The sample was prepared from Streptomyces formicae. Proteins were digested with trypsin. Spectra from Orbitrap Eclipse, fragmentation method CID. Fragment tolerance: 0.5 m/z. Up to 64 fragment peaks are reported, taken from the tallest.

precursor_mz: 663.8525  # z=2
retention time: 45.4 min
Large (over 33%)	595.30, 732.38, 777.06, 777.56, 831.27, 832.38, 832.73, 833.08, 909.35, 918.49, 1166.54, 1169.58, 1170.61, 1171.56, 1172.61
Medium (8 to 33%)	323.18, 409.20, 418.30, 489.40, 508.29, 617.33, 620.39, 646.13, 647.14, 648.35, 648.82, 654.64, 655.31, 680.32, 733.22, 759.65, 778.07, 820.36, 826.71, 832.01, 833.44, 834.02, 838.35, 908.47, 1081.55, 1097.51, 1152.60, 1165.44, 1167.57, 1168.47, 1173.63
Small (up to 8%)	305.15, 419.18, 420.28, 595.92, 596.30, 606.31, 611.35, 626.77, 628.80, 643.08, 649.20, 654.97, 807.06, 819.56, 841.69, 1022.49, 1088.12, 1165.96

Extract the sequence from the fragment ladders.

Converting the precursor at m/z 663.8525 (2+) to neutral mass gives 1325.690 Da.

y ions: C-terminus first, starting mass water plus a proton (19.018):
y? 409.20: +390.18 = a gap of unknown composition
y? 595.30: +186.10 = a gap, perhaps W, or A + D, or E + G, or S + V
y? 838.35: +243.05 = a gap, perhaps D + Q, or E + N, or G + W, or R + S
y? 909.35: +71.00 = A
Last y ion to whole peptide (MH+): 417.35 = L/I with the terminal +304.21

b series | from N-terminus | start H+ (1.007):
b1 418.30: +417.29 = L/I with the terminal +304.21
b2 489.40: +71.10 = A
b3 617.33: +127.93 = Q
b4 732.38: +115.05 = D
b? 918.49: +186.11 = a gap, perhaps W, or A + D, or E + G, or S + V
b? 1081.55: +163.06 = Y
b? 1152.60: +71.05 = A
(MH+ - H2O) less the final b ion: 156.09 = R

These steps get as far as (tmtpro)-LAQD[186.11]YAR, leaving the gaps open. L is written for L/I.

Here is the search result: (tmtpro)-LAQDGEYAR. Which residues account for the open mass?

- GE: calculated 186.064, observed 186.11
Total: 1325.690 Da calculated, 1325.690 Da from the precursor.

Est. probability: 99%
Interpreted peaks: 409.20 y3, 418.30 b1, 419.18 b1 isotope, 489.40 b2, 595.30 y5, 617.33 b3, 654.64 precursor-H2O^2, 732.38 b4, 733.22 b4 isotope, 820.36 y7-H2O, 838.35 y7, 909.35 y8, 918.49 b6, 1081.55 b7, 1152.60 b8